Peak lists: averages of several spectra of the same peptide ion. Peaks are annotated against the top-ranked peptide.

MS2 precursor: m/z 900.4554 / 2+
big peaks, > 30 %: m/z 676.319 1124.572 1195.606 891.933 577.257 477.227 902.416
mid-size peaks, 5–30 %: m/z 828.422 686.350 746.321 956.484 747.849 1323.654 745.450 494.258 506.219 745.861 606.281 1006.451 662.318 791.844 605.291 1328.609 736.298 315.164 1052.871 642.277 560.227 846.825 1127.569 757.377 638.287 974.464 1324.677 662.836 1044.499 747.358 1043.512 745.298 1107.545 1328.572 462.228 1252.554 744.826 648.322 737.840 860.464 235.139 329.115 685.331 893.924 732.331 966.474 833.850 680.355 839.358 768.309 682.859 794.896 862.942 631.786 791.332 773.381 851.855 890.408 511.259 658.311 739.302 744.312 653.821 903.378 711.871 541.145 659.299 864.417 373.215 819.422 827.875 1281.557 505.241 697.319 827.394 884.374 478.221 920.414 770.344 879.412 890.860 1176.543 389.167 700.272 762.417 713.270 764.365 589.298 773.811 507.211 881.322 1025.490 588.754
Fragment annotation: 373.215 is y3 +PTR, 686.350 is y7, 757.377 is y8 +A, 828.422 is y9 +A, 956.484 is y10 +Q, 1124.572 is y12 +PA, 1195.606 is y13 +A, 1323.654 is y14 +Q, 662.318 is y14++, 711.871 is y15++ +V, 477.227 is b4, 605.291 is b5 +Q, 676.319 is b6 +A, 773.381 is b7 +P, 1043.512 is b10 +AQA, 1107.545 is y12-NH3, 589.298 is y13-H2O++, 653.821 is y14-NH3++, 658.311 is b6-H2O, 659.299 is b6-NH3, 827.394 is b8-NH3, 1025.490 is b10-H2O, 648.322 is a6, 891.933 is p-NH3++, 462.228 is YVQA internal, 506.219 is DYVQ internal, 1044.499 is b10 iso1, 1324.677 is y14 iso1
Rank 1: VDYVQAPAQAAGANAPTR
Probability: 0.99
Runners-up: -
PTMs: none
Chemical formula: C77H122N24O26
Order not shown by the fragments: V1-Y3, G12-A15, P16-R18

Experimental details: The sample originates from Zea mays. Note that fragmentation was by CID.